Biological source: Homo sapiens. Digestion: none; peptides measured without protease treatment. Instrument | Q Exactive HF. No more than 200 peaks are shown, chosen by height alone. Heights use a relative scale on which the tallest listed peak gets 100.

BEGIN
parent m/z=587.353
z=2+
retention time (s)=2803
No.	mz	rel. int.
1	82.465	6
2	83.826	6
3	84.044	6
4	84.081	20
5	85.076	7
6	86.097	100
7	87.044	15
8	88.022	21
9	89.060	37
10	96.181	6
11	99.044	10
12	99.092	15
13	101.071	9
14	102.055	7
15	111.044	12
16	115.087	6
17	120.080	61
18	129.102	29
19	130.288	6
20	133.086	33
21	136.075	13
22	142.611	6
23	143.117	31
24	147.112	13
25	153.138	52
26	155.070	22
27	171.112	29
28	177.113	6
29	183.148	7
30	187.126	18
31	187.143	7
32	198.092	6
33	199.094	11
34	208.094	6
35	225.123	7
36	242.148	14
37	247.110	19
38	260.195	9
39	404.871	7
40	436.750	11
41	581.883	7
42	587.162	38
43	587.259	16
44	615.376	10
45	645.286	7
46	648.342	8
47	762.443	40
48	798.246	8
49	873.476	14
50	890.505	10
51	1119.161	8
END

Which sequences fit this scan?
AVLQFGNIALK [0.99]

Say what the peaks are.
y1 at 147.11, y2 at 260.20, y6 at 615.38, y7 at 762.44, y8 at 890.51, b2 at 171.11, y1-H2O at 129.10, y8-NH3 at 873.48, a2 at 143.12, imm Q-NH3 at 84.04, imm K-NH3 at 84.08, imm L/I at 86.10, imm Q at 101.07, imm F at 120.08

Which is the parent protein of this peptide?
Myosin-14 (MYH14, Q7Z406), residues 371 to 381.

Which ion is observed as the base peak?
The peak at m/z 86.097 comes from imm L/I, that is, the immonium ion of leucine or isoleucine.

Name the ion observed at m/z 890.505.
m/z 890.505 is assigned as y8, that is, the last 8 residues (QFGNIALK), charge 1+.

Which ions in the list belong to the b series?
b2.